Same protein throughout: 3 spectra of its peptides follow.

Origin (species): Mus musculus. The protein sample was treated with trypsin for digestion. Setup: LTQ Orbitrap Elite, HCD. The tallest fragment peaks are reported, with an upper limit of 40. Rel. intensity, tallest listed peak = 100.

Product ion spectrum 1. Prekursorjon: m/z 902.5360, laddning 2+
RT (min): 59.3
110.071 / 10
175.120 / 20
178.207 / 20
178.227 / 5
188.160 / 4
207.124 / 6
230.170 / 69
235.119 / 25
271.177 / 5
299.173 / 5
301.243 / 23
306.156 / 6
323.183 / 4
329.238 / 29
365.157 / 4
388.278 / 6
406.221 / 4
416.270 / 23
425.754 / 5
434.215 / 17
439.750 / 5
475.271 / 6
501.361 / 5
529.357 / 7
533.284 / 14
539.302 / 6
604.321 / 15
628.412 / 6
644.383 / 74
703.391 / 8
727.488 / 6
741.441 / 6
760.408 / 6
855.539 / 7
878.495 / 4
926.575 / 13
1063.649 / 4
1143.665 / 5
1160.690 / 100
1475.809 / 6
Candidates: {"(+229.16)-VSLDPHAQVAVGILR": 0.99}
Peak annotations: {"175.120": "y_1", "628.412": "y_6", "727.488": "y_7", "855.539": "y_8", "926.575": "y_9", "1063.649": "y_10", "1160.690": "y_11", "1475.809": "y_14", "329.238": "b_1", "416.270": "b_2", "529.357": "b_3", "644.383": "b_4", "741.441": "b_5", "878.495": "b_6", "475.271": "b_7^2", "539.302": "b_8^2", "271.177": "y_2-NH3", "1143.665": "y_11-NH3", "301.243": "a_1", "388.278": "a_2", "501.361": "a_3", "207.124": "internal PH-CO", "235.119": "internal PH", "299.173": "internal AQV", "306.156": "internal PHA", "434.215": "internal PHAQ", "533.284": "internal PHAQV", "604.321": "internal PHAQVA", "110.071": "imm H", "230.170": "cleaved tag"}

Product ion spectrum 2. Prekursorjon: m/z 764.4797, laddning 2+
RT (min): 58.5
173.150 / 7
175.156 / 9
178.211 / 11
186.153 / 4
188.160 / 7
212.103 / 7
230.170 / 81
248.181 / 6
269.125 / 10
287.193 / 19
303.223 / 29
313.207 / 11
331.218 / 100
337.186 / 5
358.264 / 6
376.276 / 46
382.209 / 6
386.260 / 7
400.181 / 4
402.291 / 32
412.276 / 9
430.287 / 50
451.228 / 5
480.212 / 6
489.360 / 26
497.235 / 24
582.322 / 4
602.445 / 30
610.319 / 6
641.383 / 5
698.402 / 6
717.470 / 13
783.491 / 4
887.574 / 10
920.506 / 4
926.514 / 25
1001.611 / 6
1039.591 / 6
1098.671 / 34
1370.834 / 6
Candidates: {"(+229.16)-TVPNGLDILK(+229.16)": 0.99}
Peak annotations: {"376.276": "y_1", "489.360": "y_2", "602.445": "y_3", "717.470": "y_4", "887.574": "y_6", "1001.611": "y_7", "1098.671": "y_8", "331.218": "b_1", "430.287": "b_2", "641.383": "b_4", "698.402": "b_5", "926.514": "b_7", "1039.591": "b_8", "358.264": "y_1-H2O", "412.276": "b_2-H2O", "303.223": "a_1", "402.291": "a_2", "212.103": "internal PN", "269.125": "internal PNG", "382.209": "internal PNGL", "400.181": "internal NGLD", "497.235": "internal PNGLD", "610.319": "internal PNGLDI", "230.170": "cleaved tag"}

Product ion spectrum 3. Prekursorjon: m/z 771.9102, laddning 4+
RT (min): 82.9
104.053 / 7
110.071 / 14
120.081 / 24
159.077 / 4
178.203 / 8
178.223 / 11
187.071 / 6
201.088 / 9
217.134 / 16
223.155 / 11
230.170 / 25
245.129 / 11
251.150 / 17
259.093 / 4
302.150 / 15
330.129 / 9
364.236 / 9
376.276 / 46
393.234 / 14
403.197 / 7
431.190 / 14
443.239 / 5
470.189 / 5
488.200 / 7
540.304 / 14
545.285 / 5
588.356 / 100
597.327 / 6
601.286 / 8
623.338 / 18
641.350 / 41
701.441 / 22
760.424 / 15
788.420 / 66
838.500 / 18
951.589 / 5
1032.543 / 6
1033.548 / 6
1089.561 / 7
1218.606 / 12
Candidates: {"(+229.16)-YFTFPFGEMALSAEEALIHLPDK(+229.16)": 0.99}
Peak annotations: {"376.276": "y_1", "588.356": "y_3", "701.441": "y_4", "838.500": "y_5", "951.589": "y_6", "393.234": "b_1", "540.304": "b_2", "641.350": "b_3", "788.420": "b_4", "1032.543": "b_6", "1089.561": "b_7", "1218.606": "b_8", "623.338": "b_3-H2O", "760.424": "a_4", "159.077": "internal SA", "187.071": "internal GE", "201.088": "internal AE", "217.134": "internal FP-CO", "223.155": "internal IH-CO", "245.129": "internal FP", "251.150": "internal IH", "259.093": "internal EE", "302.150": "internal PFG", "330.129": "internal AEE", "364.236": "internal LIH", "431.190": "internal PFGE", "104.053": "imm M", "110.071": "imm H", "120.081": "imm F", "230.170": "cleaved tag", "1033.548": "b_6 isotope"}

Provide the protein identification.
Glycogen debranching enzyme (Agl, F8VPN4).